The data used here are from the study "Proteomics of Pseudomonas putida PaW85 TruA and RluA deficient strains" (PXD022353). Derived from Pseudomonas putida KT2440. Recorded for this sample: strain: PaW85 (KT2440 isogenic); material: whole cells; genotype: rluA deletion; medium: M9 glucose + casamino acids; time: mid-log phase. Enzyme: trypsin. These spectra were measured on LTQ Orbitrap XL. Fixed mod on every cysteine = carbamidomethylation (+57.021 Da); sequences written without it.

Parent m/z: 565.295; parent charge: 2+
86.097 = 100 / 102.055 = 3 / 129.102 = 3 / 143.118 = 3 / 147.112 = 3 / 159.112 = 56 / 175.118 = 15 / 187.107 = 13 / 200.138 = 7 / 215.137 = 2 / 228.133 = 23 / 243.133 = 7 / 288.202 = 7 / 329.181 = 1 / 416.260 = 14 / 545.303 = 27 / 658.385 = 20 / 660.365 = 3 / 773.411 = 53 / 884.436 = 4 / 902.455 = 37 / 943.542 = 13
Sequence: GGLEDLEQIR
Probability correct: 50%
Next best: GGIEDLEQIR, probability 50%
Leucine and isoleucine cannot be told apart here.
Precursor neutral mass: 1128.575 Da
Peaks accounted for, assuming the first: 86.097 = imm. L/I, 773.411 = y6, 902.455 = y7, 545.303 = y4, 228.133 = b3, 658.385 = y5, 175.118 = y1, 416.260 = y3, 243.133 = int(LE), 288.202 = y2, 200.138 = a3, 884.436 = y7-H2O, 102.055 = imm. E, 215.137 = int(LE-CO)